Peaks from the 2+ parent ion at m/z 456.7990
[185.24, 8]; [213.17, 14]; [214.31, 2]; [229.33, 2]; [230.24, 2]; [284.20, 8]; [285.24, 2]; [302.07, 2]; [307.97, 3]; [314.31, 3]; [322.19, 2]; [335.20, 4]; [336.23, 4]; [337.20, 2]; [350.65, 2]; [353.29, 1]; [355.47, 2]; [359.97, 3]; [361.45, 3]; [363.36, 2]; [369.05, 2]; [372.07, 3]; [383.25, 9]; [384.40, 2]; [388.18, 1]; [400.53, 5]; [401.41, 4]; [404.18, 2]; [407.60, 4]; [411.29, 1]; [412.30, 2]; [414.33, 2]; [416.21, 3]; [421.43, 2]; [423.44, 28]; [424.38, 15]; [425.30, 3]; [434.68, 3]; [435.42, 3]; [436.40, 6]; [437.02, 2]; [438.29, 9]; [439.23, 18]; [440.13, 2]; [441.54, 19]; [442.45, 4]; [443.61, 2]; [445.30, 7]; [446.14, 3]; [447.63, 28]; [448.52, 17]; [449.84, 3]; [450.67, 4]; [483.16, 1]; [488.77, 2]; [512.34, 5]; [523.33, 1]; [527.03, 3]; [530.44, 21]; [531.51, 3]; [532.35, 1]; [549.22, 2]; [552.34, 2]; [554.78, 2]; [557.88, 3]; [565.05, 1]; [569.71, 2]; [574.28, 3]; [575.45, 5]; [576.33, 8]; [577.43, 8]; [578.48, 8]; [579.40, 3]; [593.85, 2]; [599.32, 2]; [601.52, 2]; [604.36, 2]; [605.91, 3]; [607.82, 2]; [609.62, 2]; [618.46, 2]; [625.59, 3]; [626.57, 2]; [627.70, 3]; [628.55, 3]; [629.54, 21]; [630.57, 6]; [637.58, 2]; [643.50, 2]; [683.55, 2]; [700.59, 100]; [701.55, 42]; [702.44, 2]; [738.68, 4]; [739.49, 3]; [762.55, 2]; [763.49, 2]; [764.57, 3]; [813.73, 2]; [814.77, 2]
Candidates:
- VLAVEILR | 0.99
Modifications: none
Chemical formula: C42H77N11O11
Precursor mass error: +3.3 ppm
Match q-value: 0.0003
Residues the ladder does not order: V1-L2, E5-R8
Matched peaks: 185.24 = a2, 213.17 = b2, 284.20 = b3, 383.25 = b4, 384.40 = b4 13C, 447.63 = parent-H2O++, 530.44 = y4, 531.51 = y4 13C, 629.54 = y5, 630.57 = y5 13C, 700.59 = y6, 701.55 = y6 13C

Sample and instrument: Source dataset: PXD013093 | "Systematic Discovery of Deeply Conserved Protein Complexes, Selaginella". Sample from Selaginella moellendorffii. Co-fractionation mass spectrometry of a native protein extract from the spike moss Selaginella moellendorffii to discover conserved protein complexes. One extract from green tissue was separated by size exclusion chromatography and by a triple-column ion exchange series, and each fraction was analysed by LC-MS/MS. Sample conditions: run type: fraction series; material: green tissue; extract: native protein extract, size exclusion chromatography; fraction: SEC fraction 06. The enzyme used for digestion was trypsin. What were the spectra measured on? Orbitrap Fusion Lumos. MS2 resolution: low (0.5 m/z tolerance).